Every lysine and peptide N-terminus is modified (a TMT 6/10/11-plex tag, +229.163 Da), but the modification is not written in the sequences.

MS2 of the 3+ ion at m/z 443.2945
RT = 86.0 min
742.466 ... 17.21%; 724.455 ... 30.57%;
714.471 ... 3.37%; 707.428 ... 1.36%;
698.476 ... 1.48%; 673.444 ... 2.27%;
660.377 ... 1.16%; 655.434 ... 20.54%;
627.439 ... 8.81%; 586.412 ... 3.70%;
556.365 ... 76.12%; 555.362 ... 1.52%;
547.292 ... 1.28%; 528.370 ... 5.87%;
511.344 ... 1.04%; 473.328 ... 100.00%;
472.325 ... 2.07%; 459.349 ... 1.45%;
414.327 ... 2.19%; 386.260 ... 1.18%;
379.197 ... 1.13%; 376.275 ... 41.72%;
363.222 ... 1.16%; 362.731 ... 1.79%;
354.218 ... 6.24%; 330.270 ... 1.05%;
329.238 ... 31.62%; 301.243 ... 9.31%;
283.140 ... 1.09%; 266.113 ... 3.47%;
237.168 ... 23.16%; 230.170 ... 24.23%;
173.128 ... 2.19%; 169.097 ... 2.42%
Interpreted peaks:
y(1) +K	376.275
y(2) +P	473.328
y(2)^2	237.168
y(3) +L	586.412
y(4) +S	673.444
b(1) +V	329.238
b(3) +LN	556.365
b(4) +V	655.434
b(5) +S	742.466
b(5)-18	724.455
a(1)	301.243
a(2)	414.327
a(3)	528.370
a(4)	627.439
a(5)	714.471
intact tag	230.170
Leading candidate: VLNVSLPK 99%
Modified residues: only the fixed ones
Theoretical neutral mass: 1326.8641 Da
Cleavages seen: 6 of 7
Source protein: hydroxymethylbilane synthase (Hmbs, Q9W0G4)
Protein's organism: Drosophila melanogaster
Observed mass: 1326.862 Da

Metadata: Sample from Drosophila melanogaster. Conditions of this sample: run type: fraction series; strain: w1118; material: thorax (skeletal muscle), male; mixed conditions: age 1 week and 8 weeks; fraction: 14. Protein cleavage by trypsin. The peptide ions were fragmented by HCD; the mass spectrometer was Orbitrap Fusion.